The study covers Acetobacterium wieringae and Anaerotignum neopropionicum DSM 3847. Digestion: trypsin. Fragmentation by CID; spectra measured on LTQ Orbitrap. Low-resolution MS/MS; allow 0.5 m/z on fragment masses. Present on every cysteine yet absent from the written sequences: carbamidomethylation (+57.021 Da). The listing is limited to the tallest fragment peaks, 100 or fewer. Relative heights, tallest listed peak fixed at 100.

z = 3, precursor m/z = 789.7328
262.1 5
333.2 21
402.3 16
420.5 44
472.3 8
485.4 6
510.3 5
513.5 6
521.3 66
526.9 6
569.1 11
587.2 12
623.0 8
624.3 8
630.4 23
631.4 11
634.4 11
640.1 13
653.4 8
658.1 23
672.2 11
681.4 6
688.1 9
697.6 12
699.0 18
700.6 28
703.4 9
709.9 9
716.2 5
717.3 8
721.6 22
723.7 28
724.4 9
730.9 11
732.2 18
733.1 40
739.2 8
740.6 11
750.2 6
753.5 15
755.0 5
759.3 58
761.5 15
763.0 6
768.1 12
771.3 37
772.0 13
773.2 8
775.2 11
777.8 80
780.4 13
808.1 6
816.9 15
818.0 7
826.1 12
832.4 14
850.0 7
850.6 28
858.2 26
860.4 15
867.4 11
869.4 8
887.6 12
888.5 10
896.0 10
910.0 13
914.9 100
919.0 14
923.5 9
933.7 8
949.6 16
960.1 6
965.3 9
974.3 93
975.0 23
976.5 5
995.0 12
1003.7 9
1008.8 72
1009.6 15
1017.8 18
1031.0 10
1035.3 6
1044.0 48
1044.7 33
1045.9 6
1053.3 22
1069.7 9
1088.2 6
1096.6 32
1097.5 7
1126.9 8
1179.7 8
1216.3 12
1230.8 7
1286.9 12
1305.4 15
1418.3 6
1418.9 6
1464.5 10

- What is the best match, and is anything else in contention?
  TGMAGLVSGLDTDSLVESLTSASR (confident)

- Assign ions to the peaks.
  333.2 [y3] | 402.3 [y4-18] | 420.5 [y4] | 513.5 [b6-18] | 521.3 [y5] | 630.4 [b7] | 631.4 [b7 isotope] | 634.4 [y6] | 653.4 [b14^2+] | 703.4 [y7-18] | 709.9 [b15^2+] | 717.3 [b8] | 721.6 [y7] | 759.3 [b16^2+] | 826.1 [y16^2+] | 850.6 [y8] | 867.4 [b18^2+] | 887.6 [b10] | 919.0 [y18^2+] | 949.6 [y9] | 974.3 [b20^2+] | 1044.7 [b22-18^2+ or y10-18] | 1088.2 [b23-18^2+] | 1418.9 [b15]

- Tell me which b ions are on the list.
  b7, b8, b10, b14, b15, b16, b18 and b20.